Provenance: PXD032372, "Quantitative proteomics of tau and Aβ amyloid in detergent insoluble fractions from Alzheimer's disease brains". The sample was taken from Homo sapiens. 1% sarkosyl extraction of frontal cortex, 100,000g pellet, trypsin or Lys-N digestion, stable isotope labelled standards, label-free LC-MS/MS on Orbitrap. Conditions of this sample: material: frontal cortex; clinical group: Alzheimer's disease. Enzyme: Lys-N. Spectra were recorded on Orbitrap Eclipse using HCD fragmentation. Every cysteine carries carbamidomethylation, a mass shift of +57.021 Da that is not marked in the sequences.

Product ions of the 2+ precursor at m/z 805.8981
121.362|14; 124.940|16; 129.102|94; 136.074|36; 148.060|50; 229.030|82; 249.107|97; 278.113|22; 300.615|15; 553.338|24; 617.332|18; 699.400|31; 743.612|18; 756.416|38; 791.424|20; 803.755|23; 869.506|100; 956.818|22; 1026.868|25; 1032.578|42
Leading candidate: KLTNLEGIYNSETE - firm
PTMs: none | Explained intensity: 58% | Cleavages seen: 7 of 13 | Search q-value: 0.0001 | Source protein: Unconventional myosin-Va (MYO5A, Q9Y4I1) | Protein positions: 949-962 | Neutral mass: 1609.782 Da
Marked peaks: 136.074 (imm Y) | 148.060 (y1) | 249.107 (y2) | 278.113 (int YN) | 553.338 (b5-17) | 617.332 (b11(2+)) | 699.400 (b6) | 756.416 (b7) | 869.506 (b8) | 1032.578 (b9)